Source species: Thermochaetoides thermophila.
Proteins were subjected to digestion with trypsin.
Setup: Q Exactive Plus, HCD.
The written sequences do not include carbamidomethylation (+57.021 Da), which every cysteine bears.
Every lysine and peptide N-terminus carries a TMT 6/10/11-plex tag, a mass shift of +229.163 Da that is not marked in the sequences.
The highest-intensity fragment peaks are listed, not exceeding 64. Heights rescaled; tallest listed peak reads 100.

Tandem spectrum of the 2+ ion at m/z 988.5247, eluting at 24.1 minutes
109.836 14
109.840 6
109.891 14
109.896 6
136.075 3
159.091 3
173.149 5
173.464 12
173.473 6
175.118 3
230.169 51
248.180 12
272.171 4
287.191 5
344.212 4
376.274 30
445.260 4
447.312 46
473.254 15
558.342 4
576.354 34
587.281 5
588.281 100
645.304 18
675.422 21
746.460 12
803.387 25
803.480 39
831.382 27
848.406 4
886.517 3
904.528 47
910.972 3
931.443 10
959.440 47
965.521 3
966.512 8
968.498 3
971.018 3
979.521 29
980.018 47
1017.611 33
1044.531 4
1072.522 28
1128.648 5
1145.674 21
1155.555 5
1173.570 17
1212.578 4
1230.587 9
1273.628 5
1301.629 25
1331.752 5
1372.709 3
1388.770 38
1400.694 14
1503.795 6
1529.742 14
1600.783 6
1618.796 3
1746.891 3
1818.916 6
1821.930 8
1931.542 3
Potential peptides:
- GGEDGWQLTGAVEAK [confident, 99%]
Mods: only the fixed ones; Chemical formula: C81[13C]8H140N20[15N]2O28; Monoisotopic mass: 1975.0417 Da; Precursor mass error: -3.4 ppm; Share of listed intensity explained: 86%; Cleavages seen: 14 of 14; From protein: Actin-related protein 2/3 complex subunit (CTHT_0054040, G0SBL8); Organism: Chaetomium thermophilum; Neutral mass: 1975.035 Da; Residues the ladder does not order: none
Peak assignments:
- 588.281: b4
- 230.169: whole tag
- 959.440: b7
- 904.528: y7
- 980.018: prec-NH3++
- 447.312: y2
- 803.480: y6
- 1388.770: y11
- 576.354: y3
- 1017.611: y8
- 376.274: y1
- 979.521: prec-H2O++
- 1072.522: b8
- 831.382: b6
- 1301.629: b11
- 803.387: a6
- 1145.674: y9
- 675.422: y4
- 645.304: b5
- 1173.570: b9
- 473.254: b3
- 1529.742: b13
- 1400.694: b12
- 746.460: y5
- 931.443: a7
- 1230.587: b10
- 1600.783: b14
- 1503.795: y12
- 1128.648: y9-NH3
- 287.191: b1
- 1155.555: b9-H2O
- 1273.628: a11
- 1331.752: y10
- 445.260: a3
- 1044.531: a8
- 1212.578: b10-H2O
- 558.342: y3-H2O
- 344.212: b2
- 159.091: imm W
- 886.517: y7-H2O
- 1372.709: a12